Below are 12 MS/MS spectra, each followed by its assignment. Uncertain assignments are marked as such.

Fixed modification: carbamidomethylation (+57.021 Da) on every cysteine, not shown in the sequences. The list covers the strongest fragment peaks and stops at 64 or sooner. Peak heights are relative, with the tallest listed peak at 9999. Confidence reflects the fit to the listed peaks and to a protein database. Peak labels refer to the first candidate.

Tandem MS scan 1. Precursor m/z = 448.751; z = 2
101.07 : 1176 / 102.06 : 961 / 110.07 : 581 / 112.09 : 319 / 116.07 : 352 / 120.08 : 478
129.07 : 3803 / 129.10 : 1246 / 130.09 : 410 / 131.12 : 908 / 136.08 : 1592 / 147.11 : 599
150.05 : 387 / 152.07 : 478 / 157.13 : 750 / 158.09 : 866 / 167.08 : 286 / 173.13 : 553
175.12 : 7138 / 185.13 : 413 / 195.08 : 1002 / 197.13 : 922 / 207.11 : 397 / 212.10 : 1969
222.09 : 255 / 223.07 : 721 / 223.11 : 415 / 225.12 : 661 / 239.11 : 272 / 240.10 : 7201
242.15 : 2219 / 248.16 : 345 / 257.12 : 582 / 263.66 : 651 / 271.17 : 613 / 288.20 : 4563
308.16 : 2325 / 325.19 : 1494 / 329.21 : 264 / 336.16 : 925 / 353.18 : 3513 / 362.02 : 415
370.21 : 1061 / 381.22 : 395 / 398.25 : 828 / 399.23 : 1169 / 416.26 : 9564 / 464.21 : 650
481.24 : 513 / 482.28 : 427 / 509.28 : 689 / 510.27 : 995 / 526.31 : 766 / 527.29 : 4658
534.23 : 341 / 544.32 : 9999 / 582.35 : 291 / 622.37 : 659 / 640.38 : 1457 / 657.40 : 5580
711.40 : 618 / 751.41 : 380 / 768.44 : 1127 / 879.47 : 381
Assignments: 175.12: y1 | 288.20: y2 | 416.26: y3 | 544.32: y4 | 225.12: b2 | 353.18: b3 | 481.24: b4 | 158.09: y1-NH3 | 271.17: y2-NH3 | 398.25: y3-H2O | 399.23: y3-NH3 | 526.31: y4-H2O | 527.29: y4-NH3 | 768.44: y6-NH3 | 207.11: b2-H2O | 336.16: b3-NH3 | 464.21: b4-NH3 | 197.13: a2 | 325.19: a3 | 242.15: internal LQ | 257.12: internal QQ | 370.21: internal LQQ | 101.07: immonium Q | 112.09: immonium R-NH3
Possible identities:
- (-17.03)-QLQQQLR, 98%
Explained intensity: 57%
Bonds covered: 5 of 6
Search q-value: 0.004
Order not shown by the fragments: Q1-L2

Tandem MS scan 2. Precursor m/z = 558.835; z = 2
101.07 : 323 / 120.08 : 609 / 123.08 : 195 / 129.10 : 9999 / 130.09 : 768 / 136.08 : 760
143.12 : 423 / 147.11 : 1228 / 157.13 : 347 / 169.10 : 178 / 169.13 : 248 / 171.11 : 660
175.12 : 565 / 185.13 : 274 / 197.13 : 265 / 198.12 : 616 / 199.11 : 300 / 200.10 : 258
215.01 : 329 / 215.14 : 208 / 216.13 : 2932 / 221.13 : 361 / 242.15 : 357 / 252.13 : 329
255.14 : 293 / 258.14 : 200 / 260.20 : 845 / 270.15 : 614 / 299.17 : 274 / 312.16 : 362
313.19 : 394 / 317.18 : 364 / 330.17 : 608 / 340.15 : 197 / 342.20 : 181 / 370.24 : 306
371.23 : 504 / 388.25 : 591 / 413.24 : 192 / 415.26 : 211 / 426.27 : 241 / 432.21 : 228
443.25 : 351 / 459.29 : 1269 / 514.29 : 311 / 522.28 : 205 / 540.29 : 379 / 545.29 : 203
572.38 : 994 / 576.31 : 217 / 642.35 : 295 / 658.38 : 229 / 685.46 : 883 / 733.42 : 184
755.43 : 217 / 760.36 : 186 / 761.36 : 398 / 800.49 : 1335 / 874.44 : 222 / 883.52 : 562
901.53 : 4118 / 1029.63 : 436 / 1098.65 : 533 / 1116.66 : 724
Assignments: 147.11: y1 | 260.20: y2 | 388.25: y3 | 459.29: y4 | 572.38: y5 | 685.46: y6 | 800.49: y7 | 901.53: y8 | 1029.63: y9 | 216.13: b2 | 317.18: b3 | 432.21: b4 | 545.29: b5 | 658.38: b6 | 129.10: y1-H2O | 130.09: y1-NH3 | 370.24: y3-H2O | 371.23: y3-NH3 | 883.52: y8-H2O | 198.12: b2-H2O | 199.11: b2-NH3 | 299.17: b3-H2O | 1116.66: precursor | 157.13: internal LA-CO | 185.13: internal LA | 200.10: internal AQ | 242.15: internal QL | 312.16: internal TDL-H2O | 313.19: internal LAQ | 330.17: internal TDL | 342.20: internal DLL | 413.24: internal DLLA | 426.27: internal LLAQ | 443.25: internal TDLL | 101.07: immonium Q
Possible identities:
- SKTDLLAQLK, 99%
Explained intensity: 77%
Bonds covered: 9 of 9
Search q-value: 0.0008
Order not shown by the fragments: none

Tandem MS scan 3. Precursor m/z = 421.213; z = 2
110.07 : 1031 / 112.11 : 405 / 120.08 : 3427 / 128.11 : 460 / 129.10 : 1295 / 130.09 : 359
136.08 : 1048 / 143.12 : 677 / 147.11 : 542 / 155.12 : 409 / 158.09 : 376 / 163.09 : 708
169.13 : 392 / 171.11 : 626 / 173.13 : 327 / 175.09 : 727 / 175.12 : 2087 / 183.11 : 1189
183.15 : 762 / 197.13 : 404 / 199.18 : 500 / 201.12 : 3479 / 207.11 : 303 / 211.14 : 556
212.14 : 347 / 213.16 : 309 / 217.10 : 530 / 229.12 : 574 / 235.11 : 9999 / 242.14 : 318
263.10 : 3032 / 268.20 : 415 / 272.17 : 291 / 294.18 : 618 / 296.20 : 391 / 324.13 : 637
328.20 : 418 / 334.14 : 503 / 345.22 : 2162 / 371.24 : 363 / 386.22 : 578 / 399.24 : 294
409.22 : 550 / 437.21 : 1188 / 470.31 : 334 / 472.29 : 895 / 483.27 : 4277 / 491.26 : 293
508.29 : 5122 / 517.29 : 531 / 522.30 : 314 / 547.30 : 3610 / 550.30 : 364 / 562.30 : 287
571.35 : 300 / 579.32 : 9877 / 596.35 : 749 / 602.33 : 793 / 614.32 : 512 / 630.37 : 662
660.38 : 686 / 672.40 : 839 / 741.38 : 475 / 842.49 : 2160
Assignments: 175.12: y1 | 345.22: y3 | 508.29: y4 | 579.32: y5 | 263.10: b2 | 334.14: b3 | 158.09: y1-NH3 | 328.20: y3-NH3 | 491.26: y4-NH3 | 562.30: y5-NH3 | 235.11: a2 | 143.12: internal GL-CO | 171.11: internal GL | 120.08: immonium F | 136.08: immonium Y
Possible identities:
- DFAYGLR, 55%
- other, 45%

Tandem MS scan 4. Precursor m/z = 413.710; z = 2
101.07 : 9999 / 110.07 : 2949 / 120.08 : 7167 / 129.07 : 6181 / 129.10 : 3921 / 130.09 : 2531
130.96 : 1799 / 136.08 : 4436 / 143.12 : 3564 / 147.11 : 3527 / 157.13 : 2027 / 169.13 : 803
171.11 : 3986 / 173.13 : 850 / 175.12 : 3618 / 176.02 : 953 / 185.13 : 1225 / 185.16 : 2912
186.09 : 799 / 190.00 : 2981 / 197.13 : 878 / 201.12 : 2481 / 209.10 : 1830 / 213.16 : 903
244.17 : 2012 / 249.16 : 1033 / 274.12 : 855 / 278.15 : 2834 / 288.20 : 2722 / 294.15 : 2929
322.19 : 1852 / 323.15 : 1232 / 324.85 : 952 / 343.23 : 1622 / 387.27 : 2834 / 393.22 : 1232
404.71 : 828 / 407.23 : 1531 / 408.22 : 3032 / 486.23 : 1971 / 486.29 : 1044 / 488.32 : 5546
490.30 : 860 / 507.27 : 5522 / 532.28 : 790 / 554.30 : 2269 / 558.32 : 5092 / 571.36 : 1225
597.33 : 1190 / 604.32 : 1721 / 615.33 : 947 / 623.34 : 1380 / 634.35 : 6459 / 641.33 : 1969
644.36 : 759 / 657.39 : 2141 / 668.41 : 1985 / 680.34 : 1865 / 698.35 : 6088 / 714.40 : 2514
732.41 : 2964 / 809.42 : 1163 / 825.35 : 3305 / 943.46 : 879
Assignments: 147.11: y1 | 294.15: y2 | 407.23: y3 | 554.30: y4 | 641.33: y5 | 698.35: y6 | 129.07: b2 | 186.09: b3 | 129.10: y1-H2O | 130.09: y1-NH3 | 343.23: y3-CH4SO | 490.30: y4-CH4SO | 634.35: y6-CH4SO | 680.34: y6-H2O | 101.07: a2 | 404.71: precursor-H2O^2 | 120.08: immonium F
Possible identities:
- GAGSFLM(+15.99)K, 95%
Explained intensity: 37%
Bonds covered: 6 of 7
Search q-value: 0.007
Order not shown by the fragments: G1-A2

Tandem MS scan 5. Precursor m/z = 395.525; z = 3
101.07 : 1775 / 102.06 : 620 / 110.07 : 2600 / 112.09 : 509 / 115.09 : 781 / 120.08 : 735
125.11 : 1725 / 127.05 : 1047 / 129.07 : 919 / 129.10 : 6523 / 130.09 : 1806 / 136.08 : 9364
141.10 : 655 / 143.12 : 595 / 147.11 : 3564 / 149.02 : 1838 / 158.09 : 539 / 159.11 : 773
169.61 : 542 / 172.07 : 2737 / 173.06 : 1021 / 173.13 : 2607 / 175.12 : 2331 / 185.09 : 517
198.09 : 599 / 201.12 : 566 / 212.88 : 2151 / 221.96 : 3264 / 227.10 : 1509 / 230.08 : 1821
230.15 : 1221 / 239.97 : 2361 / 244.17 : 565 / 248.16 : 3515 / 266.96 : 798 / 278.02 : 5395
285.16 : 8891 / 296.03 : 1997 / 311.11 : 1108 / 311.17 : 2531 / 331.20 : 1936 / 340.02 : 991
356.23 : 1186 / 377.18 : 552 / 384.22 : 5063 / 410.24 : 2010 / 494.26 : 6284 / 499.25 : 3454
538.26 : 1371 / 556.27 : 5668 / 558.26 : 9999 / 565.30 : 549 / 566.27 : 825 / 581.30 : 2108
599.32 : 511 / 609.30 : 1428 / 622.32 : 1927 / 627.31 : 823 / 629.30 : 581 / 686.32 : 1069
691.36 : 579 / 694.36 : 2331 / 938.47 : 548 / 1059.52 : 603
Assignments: no ion series assigned
Possible identities: unassigned

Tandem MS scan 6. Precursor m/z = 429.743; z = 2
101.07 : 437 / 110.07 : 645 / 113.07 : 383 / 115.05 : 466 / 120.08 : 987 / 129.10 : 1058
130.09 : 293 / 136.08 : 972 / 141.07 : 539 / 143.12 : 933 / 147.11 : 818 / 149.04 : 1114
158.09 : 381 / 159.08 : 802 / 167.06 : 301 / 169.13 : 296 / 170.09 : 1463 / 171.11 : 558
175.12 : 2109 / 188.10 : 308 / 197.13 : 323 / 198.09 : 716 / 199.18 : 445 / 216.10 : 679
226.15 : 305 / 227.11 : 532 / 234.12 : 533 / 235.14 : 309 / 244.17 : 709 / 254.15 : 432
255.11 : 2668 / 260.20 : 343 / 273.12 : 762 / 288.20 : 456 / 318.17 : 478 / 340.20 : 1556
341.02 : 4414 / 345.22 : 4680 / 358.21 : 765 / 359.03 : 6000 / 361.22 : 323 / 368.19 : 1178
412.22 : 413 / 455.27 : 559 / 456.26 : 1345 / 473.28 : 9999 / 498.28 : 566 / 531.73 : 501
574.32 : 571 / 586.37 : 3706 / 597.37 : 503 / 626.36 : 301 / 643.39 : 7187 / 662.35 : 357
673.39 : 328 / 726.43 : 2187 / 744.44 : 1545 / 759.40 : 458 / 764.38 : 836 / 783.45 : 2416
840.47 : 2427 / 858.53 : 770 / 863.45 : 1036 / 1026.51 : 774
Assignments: 175.12: y1 | 288.20: y2 | 345.22: y3 | 473.28: y4 | 586.37: y5 | 643.39: y6 | 744.44: y7 | 115.05: b2 | 216.10: b3 | 273.12: b4 | 158.09: y1-NH3 | 455.27: y4-H2O | 456.26: y4-NH3 | 626.36: y6-NH3 | 726.43: y7-H2O | 783.45: y8-H2O | 198.09: b3-H2O | 255.11: b4-H2O | 368.19: b5-H2O | 188.10: a3 | 141.07: internal GT-H2O | 143.12: internal GI-CO | 159.08: internal GT | 171.11: internal GI | 101.07: immonium Q
Possible identities:
- GGTGIQGLR, 98%
Explained intensity: 57%
Bonds covered: 7 of 8
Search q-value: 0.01
Order not shown by the fragments: none

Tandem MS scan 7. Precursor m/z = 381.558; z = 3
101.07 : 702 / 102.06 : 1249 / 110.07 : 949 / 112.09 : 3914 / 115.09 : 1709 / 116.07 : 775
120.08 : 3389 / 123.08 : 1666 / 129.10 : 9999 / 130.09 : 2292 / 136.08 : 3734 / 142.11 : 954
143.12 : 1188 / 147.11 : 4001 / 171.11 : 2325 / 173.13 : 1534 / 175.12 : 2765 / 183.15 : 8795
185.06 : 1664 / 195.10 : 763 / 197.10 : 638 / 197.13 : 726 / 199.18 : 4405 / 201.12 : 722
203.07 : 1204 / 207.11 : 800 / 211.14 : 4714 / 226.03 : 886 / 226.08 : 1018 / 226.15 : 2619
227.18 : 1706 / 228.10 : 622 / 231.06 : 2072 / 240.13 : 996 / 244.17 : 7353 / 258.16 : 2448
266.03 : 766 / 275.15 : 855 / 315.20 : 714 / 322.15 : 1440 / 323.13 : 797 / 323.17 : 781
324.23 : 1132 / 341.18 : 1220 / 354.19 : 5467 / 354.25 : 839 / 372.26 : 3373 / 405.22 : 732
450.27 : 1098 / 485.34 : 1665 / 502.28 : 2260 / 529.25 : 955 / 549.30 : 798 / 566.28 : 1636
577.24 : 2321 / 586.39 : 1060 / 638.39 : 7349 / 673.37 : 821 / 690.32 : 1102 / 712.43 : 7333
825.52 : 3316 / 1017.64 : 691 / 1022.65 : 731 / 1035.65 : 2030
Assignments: no ion series assigned
Possible identities: no peptide assigned

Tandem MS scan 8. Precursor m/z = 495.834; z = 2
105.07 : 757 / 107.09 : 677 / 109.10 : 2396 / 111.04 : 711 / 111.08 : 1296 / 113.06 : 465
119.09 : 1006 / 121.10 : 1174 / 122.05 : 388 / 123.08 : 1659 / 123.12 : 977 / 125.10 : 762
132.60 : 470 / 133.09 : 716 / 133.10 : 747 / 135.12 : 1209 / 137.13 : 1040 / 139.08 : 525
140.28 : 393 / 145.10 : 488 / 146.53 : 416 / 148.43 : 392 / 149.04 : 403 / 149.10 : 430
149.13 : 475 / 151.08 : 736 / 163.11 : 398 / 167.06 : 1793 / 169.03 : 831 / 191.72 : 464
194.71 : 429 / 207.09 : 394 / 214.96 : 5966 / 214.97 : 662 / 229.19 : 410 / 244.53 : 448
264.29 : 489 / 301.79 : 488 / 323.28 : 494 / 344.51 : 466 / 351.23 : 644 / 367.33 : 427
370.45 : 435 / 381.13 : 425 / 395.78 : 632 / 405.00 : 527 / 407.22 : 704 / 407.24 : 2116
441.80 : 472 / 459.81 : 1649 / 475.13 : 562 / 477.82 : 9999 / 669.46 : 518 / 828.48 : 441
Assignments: no ion series assigned
Possible identities: unknown

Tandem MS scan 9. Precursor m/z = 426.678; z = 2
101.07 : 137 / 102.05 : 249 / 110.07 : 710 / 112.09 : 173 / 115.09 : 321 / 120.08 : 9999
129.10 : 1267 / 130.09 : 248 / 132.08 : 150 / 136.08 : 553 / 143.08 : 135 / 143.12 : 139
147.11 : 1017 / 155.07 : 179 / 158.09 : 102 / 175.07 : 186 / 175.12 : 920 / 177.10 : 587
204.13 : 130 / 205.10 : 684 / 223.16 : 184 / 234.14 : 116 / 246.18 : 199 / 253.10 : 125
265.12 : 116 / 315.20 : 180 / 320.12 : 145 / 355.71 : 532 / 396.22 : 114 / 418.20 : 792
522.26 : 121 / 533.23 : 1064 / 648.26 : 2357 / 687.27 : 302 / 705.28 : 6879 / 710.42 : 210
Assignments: 175.12: y1 | 418.20: y3 | 533.23: y4 | 648.26: y5 | 705.28: y6 | 205.10: b2 | 320.12: b3 | 158.09: y1-NH3 | 687.27: y6-H2O | 177.10: a2 | 102.05: immonium E | 112.09: immonium R-NH3 | 120.08: immonium F
Possible identities:
- FGDDNER, 85%
- other, 15%
Explained intensity: 77%
Bonds covered: 5 of 6
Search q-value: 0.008
Order not shown by the fragments: N5-E6

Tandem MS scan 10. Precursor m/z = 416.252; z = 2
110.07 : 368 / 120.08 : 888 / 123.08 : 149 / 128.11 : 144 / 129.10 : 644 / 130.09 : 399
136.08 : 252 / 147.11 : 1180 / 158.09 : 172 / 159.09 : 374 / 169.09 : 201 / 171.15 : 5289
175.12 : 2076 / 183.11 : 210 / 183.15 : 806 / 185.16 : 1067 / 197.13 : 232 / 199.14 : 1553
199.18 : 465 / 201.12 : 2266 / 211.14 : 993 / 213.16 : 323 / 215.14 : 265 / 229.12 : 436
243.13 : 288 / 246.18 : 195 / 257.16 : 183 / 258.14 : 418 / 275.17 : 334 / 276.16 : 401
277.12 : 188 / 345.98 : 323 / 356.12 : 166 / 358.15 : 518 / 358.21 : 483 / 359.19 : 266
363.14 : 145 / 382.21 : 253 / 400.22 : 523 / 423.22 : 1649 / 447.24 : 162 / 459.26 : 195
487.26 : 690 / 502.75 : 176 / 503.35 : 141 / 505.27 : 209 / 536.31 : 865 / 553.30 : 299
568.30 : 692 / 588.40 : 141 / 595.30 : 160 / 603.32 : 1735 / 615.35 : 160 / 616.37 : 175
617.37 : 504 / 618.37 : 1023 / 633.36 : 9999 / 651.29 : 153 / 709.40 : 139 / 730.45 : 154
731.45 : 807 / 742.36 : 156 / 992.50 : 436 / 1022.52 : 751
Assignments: 147.11: y1 | 276.16: y2 | 423.22: y3 | 536.31: y4 | 633.36: y5 | 199.14: b2 | 129.10: y1-H2O | 130.09: y1-NH3 | 258.14: y2-H2O | 615.35: y5-H2O | 171.15: a2 | 183.15: internal PL-CO | 197.13: internal VP | 211.14: internal PL | 277.12: internal FE | 358.21: internal PLF | 487.26: internal PLFE | 120.08: immonium F
Possible identities:
- VVPLFEK, 90%
Explained intensity: 57%
Bonds covered: 5 of 6
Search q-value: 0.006
Order not shown by the fragments: none

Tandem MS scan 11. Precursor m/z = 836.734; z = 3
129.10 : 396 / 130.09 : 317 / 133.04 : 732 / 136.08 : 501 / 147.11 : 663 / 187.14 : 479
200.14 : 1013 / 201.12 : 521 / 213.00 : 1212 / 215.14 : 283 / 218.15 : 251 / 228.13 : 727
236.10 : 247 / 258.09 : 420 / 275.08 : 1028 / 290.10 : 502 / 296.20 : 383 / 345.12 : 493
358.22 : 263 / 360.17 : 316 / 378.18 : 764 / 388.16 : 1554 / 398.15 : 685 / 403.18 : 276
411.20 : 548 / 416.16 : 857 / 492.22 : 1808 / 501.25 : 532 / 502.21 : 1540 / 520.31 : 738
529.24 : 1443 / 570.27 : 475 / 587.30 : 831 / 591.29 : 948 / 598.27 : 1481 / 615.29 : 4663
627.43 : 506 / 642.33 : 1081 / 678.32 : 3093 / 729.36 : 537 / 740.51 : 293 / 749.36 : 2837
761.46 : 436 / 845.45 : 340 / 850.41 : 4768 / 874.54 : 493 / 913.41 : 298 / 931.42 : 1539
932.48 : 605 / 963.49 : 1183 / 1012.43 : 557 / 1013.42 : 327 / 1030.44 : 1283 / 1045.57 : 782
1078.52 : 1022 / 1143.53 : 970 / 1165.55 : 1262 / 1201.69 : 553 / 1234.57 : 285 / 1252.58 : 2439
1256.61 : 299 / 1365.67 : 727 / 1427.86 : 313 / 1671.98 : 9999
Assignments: 147.11: y1 | 218.15: y2 | 378.18: y3 | 492.22: y4 | 591.29: y5 | 678.32: y6 | 749.36: y7 | 850.41: y8 | 963.49: y9 | 1078.52: y10 | 1165.55: y11 | 1252.58: y12 | 1365.67: y13 | 228.13: b2 | 388.16: b3 | 502.21: b4 | 615.29: b5 | 1030.44: b9 | 1143.53: b10 | 1256.61: b11 | 129.10: y1-H2O | 130.09: y1-NH3 | 201.12: y2-NH3 | 1234.57: y12-H2O | 598.27: b5-NH3 | 1012.43: b9-H2O | 1013.42: b9-NH3 | 200.14: a2 | 360.17: a3 | 587.30: a5 | 187.14: internal IT-CO | 215.14: internal IT | 258.09: internal PC | 275.08: internal CN | 290.10: internal SSD | 345.12: internal PCS | 403.18: internal LSSD | 416.16: internal PCSA | 501.25: internal LCNI | 529.24: internal PCSAL | 642.33: internal PCSALL | 133.04: immonium C(cam)
Possible identities:
- NLCNIPCSALLSSDITASVNCAK, 99%
Explained intensity: 68%
Bonds covered: 18 of 22
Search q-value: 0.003
Order not shown by the fragments: N1-L2, P6-A9

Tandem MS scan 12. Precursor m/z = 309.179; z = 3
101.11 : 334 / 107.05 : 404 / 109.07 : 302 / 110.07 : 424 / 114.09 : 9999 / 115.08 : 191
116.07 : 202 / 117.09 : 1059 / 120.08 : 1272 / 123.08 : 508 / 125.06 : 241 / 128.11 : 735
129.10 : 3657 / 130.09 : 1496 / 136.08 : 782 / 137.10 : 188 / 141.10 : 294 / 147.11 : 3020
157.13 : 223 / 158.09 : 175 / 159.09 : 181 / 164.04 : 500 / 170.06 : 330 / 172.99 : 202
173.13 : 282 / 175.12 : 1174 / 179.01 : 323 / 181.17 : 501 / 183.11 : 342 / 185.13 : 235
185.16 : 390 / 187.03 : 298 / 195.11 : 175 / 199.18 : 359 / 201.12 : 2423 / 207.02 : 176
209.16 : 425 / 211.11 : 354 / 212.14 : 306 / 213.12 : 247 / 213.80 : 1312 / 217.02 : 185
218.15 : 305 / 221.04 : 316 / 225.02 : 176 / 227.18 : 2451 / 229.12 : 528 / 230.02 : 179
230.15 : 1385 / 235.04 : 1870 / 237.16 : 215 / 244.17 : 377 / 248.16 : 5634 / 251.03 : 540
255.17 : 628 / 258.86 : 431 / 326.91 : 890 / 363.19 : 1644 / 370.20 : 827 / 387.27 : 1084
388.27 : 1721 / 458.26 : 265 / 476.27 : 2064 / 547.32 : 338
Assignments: no ion series assigned
Possible identities: no confident match

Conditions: The material is from Nicotiana benthamiana. Protein digestion was performed with trypsin. Processing: isotope clusters collapsed and converted to charge 1; other peaks left as measured.